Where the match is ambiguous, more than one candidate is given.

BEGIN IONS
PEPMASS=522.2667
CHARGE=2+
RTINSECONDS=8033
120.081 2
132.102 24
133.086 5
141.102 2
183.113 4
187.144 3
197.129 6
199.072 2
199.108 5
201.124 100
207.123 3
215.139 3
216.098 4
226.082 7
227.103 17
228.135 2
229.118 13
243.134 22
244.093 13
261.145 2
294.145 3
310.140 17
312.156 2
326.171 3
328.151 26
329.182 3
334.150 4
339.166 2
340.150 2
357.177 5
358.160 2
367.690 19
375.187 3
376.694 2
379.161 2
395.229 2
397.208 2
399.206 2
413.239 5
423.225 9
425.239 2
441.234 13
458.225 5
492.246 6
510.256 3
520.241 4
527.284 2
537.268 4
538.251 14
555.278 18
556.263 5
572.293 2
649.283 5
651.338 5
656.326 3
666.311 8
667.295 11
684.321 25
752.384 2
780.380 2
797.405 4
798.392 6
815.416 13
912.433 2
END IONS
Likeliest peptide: DLPETLNEL - almost certain
Modifications: none | Chemical formula: C45H74N10O18 | Monoisotopic mass: 1042.5183 Da | Cleavages seen: 6 of 8 | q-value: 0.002 | Source protein: Biglycan (BGN, P21810) | Taxon: Homo sapiens | Observed mass: 1042.519 Da | Specificity: one end was not made by the enzyme
What each peak is:
m/z 132.10: y1
m/z 187.14: int TL-CO
m/z 197.13: int TL-H2O
m/z 199.11: int PE-CO
m/z 201.12: a2
m/z 215.14: int TL
m/z 216.10: int NE-CO
m/z 226.08: int NE-H2O
m/z 227.10: int PE
m/z 228.14: int LN
m/z 229.12: b2
m/z 243.13: y2-H2O
m/z 244.09: int NE
m/z 261.15: y2
m/z 310.14: int PET-H2O
m/z 326.17: b3
m/z 328.15: int PET
m/z 329.18: int TLN
m/z 357.18: y3-H2O
m/z 358.16: y3-NH3
m/z 375.19: y3
m/z 441.23: int LPET
m/z 458.23: int ETLN
m/z 538.25: b5-H2O
m/z 555.28: int PETLN
m/z 556.26: b5
m/z 572.29: y5-NH3
m/z 651.34: b6-H2O
m/z 684.32: int PETLNE
m/z 797.41: y7-H2O
m/z 798.39: y7-NH3
m/z 815.42: y7
m/z 912.43: b8

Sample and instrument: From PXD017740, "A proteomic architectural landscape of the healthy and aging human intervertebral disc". Organism of origin: Homo sapiens. Sample details: material: intervertebral disc; extract: 4M guanidine hydrochloride extract, tryptic peptides; fraction: high pH reversed-phase fraction 2. Proteins were digested with trypsin. Instrument: Orbitrap Fusion Lumos; fragmentation: HCD.